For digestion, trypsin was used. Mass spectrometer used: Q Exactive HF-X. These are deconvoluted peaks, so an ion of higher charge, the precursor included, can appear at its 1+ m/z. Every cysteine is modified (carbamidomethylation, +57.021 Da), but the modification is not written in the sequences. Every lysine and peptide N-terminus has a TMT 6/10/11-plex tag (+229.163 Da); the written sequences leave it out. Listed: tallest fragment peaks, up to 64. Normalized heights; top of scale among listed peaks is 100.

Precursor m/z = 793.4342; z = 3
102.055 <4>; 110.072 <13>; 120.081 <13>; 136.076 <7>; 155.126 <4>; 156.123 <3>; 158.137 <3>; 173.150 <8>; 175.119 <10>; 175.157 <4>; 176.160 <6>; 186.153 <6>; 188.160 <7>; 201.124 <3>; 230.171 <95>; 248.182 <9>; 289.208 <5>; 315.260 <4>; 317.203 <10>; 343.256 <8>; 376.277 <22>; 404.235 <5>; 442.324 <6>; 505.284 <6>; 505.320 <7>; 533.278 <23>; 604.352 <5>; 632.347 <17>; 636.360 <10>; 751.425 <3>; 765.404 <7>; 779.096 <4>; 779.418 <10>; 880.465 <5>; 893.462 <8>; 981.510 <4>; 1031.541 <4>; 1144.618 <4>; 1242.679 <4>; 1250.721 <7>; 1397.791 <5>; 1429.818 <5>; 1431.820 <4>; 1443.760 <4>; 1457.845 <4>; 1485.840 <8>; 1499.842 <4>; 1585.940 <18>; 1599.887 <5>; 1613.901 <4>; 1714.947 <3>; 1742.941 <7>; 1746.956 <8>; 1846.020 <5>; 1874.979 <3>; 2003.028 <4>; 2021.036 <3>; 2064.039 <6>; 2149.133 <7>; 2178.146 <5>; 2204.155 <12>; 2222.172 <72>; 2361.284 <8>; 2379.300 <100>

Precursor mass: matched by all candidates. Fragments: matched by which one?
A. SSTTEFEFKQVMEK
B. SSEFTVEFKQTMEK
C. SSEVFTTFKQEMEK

C: SSEVFTTFKQEMEK.

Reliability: near certain, 99%
Ions assigned: [(376.277, "y1"), (505.320, "y2"), (636.360, "y3"), (765.404, "y4"), (893.462, "y5"), (1250.721, "y6"), (1397.791, "y7"), (1599.887, "y9"), (1746.956, "y10"), (1846.020, "y11"), (317.203, "b1"), (404.235, "b2"), (533.278, "b3"), (632.347, "b4"), (779.418, "b5"), (880.465, "b6"), (981.510, "b7"), (1485.840, "b9"), (1613.901, "b10"), (1742.941, "b11"), (2003.028, "b13"), (289.208, "a1"), (505.284, "a3"), (604.352, "a4"), (751.425, "a5"), (1457.845, "a9"), (1714.947, "a11"), (102.055, "immonium E"), (120.081, "immonium F"), (230.171, "cleaved tag")]